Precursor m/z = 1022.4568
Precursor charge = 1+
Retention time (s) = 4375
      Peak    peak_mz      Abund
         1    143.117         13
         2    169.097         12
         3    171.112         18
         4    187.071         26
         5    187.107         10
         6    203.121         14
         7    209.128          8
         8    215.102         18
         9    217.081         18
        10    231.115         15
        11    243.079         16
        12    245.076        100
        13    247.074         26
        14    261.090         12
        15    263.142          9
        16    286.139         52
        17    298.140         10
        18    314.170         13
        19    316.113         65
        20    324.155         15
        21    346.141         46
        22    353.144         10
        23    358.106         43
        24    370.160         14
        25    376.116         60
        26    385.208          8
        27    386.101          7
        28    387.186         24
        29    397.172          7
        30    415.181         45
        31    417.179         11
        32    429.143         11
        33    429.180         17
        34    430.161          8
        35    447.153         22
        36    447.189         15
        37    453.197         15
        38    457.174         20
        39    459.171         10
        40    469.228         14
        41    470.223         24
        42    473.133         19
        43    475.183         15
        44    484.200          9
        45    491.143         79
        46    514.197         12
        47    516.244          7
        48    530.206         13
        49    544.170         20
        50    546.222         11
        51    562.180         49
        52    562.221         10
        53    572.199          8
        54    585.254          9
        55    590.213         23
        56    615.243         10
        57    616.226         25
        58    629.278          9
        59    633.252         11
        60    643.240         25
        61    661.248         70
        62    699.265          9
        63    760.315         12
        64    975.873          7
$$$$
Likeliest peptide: VADEMDVML
Match probability: 0.99
Molecular formula: C42H71N9O16S2; Monoisotopic mass: 1021.4460 Da; Precursor mass error: +3.4 ppm; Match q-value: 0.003; Species: Homo sapiens; Residues whose order the peaks leave open: V1-A2, M8-L9
Fragment annotation:
a2	143.12
b2	171.11
y2	263.14
b3	286.14
a4	387.19
b4-H2O	397.17
b4	415.18
b5	546.22
a6	633.25
b6-H2O	643.24
b6	661.25
b7	760.32

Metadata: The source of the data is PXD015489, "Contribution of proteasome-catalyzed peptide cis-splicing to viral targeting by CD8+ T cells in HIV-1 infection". The biological source of the sample is Homo sapiens. The study asks whether proteasome-catalyzed peptide cis-splicing generates HLA class I-bound HIV-1 epitopes on infected cells. HLA-I peptides were immunoprecipitated from HIV-1-infected and uninfected human cell lines (C8166 T cells and CD4.221 single HLA allele transfectants) and sequenced de novo by LC-MS/MS to find spliced viral peptides. Recorded for this sample: strain: C8166; material: T cell line cells; treatment: HIV-1 IIIB infection; extract: HLA class I-bound peptides (W6/32 immunoprecipitation). Digestion enzyme: none used. The peptides were measured on Orbitrap Fusion Lumos.